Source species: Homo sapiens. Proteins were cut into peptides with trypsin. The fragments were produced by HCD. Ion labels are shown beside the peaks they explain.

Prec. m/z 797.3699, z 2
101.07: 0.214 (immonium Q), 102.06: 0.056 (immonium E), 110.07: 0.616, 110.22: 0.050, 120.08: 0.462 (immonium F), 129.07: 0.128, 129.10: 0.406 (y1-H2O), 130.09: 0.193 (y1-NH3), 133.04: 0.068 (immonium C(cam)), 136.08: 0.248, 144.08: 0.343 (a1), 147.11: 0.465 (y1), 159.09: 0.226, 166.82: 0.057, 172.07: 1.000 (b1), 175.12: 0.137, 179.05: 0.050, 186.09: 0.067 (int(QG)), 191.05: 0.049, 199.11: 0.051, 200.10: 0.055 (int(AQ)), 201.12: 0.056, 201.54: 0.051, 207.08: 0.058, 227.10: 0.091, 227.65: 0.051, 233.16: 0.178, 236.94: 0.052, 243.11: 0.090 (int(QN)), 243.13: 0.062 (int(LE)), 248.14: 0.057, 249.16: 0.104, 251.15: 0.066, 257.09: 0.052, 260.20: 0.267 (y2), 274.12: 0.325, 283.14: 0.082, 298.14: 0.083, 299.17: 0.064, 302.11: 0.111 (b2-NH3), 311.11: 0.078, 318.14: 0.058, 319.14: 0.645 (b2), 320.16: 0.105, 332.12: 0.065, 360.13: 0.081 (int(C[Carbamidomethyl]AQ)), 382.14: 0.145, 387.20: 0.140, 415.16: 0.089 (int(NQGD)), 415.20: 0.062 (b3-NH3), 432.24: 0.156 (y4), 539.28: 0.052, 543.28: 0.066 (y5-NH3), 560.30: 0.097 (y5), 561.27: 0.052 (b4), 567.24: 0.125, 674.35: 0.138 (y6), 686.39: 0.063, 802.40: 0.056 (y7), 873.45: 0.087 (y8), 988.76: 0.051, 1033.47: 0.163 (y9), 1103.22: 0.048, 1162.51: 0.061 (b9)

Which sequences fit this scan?
[Carbamyl]-QFLEC[Carbamidomethyl]AQNQGDIK (prob. 99%)